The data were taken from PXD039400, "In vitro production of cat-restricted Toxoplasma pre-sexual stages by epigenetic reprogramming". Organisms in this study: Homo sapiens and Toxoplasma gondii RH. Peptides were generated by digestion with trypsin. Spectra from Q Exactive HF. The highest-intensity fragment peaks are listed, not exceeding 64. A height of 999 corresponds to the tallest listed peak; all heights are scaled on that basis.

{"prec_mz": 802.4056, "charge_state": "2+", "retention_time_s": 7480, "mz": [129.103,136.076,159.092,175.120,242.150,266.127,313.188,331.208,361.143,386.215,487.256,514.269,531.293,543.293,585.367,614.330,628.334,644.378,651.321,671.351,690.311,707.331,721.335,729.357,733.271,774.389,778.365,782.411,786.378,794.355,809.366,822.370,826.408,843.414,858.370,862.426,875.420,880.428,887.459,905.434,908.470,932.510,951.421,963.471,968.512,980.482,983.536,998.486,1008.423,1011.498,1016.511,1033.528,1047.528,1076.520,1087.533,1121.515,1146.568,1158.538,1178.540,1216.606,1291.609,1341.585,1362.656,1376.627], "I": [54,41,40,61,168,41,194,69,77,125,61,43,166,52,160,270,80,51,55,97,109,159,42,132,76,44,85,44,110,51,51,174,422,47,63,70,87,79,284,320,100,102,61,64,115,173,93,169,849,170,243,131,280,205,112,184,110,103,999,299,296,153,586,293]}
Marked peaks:
ion	m/z
y5+	707.331
y6+	822.370
y7+	951.421
y8+	1008.423
y9+	1121.515
y10+	1178.540
y11+	1291.609
y12+	1362.656
b2+	242.150
b3+	313.188
y1-H2O+	129.103
y5-NH3+	690.311
b9-NH3+	880.428
imm. W	159.092
Possible sequences:
  IQALGLGEDW(+31.99)NVEK 0.85
  other 0.15
Formula: C70H110N18O25; Mass error: +4.8 ppm; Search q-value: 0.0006; From protein: Procollagen-lysine,2-oxoglutarate 5-dioxygenase 1 (PLOD1, Q02809); Organism: Homo sapiens